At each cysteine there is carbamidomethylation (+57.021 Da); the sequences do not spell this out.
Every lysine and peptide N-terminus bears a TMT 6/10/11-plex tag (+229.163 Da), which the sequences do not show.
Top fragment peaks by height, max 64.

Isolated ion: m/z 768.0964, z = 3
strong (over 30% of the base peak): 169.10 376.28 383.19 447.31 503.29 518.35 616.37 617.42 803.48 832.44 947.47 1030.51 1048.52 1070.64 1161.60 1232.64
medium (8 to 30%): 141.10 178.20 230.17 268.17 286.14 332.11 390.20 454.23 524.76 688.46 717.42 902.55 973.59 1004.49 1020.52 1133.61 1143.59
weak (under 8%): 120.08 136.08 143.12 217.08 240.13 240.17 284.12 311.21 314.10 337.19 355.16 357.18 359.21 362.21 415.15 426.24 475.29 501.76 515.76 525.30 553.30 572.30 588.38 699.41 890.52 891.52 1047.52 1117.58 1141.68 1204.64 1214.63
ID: CIITDDTLAPAVDAVAAK
Match confidence: high, 99%
Elemental formula: C95[13C]8H174N22[15N]2O32S
Calculated mass: 2301.2656 Da
Backbone bonds with an ion: 17 of 17
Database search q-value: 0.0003
Organism: Mus musculus
Neutral mass: 2301.267 Da
Order taken from the database: none
Annotation: 1048.52 -> b7+, 518.35 -> y3+, 947.47 -> b6+, 1232.64 -> b9+, 1030.51 -> b7-H2O+, 447.31 -> y2+, 616.37 -> b3+, 376.28 -> y1+, 1161.60 -> b8+, 1070.64 -> y9+, 803.48 -> y6+, 617.42 -> y4+, 169.10 -> int AP, 383.19 -> int PAVD, 832.44 -> b5+, 503.29 -> b2+, 688.46 -> y5+, 230.17 -> tag ion, 717.42 -> b4+, 1143.59 -> b8-H2O+, 454.23 -> int PAVDA, 390.20 -> b1+, 141.10 -> int AP-CO, 268.17 -> int PAV, 902.55 -> y7+, 286.14 -> int AVD, 1133.61 -> a8+, 332.11 -> int TDD, 1020.52 -> a7+, 973.59 -> y8+, 240.13 -> int APA, 475.29 -> a2+, 314.10 -> int TDD-H2O, 217.08 -> int TD, 1204.64 -> a9+, 357.18 -> int AVDA, 588.38 -> a3+, 1214.63 -> b9-H2O+, 1141.68 -> y10+, 362.21 -> a1+, 699.41 -> b4-H2O+, 553.30 -> int PAVDAV

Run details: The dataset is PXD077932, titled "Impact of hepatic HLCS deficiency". This one is from Mus musculus. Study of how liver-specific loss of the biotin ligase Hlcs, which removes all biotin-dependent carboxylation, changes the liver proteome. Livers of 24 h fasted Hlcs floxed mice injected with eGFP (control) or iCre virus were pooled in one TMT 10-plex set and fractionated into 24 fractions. The digest was prepared with trypsin. Instrument = Orbitrap Fusion Lumos; fragmentation = HCD.